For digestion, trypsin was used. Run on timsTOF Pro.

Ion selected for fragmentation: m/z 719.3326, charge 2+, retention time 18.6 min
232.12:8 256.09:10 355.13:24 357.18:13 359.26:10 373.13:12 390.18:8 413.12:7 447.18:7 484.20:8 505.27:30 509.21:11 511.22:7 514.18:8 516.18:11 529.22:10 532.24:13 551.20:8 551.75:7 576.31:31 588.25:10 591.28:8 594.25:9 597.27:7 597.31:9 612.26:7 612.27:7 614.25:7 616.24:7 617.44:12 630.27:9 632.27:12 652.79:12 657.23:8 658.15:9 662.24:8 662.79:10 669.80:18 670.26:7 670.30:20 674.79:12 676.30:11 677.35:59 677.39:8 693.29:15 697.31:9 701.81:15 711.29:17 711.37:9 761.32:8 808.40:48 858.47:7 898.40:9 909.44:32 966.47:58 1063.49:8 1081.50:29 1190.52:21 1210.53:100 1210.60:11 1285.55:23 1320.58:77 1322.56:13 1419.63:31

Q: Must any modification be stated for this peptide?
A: No reportable modification.

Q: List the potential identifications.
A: VQEDGTMTATATGR (99%)

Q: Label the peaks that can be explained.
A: y12 = 1210.53, y13-H2O = 1320.58, y7 = 677.35, y10 = 966.47, y8 = 808.40, y9 = 909.44, y6 = 576.31, y5 = 505.27, y11 = 1081.50, y13²⁺ M+1 = 670.30, y13²⁺ = 669.80, b3 = 357.18, y11-H2O²⁺ = 532.24, internal QED = 373.13, b5 = 529.22, b6 = 630.27, y11-H2O = 1063.49, b7 = 761.32, y12-NH3²⁺ = 597.27, b6-H2O = 612.26, b5-H2O = 511.22

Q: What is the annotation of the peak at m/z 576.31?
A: The signal at m/z 576.31 is annotated y6: the last 6 residues (ATATGR), charge 1+.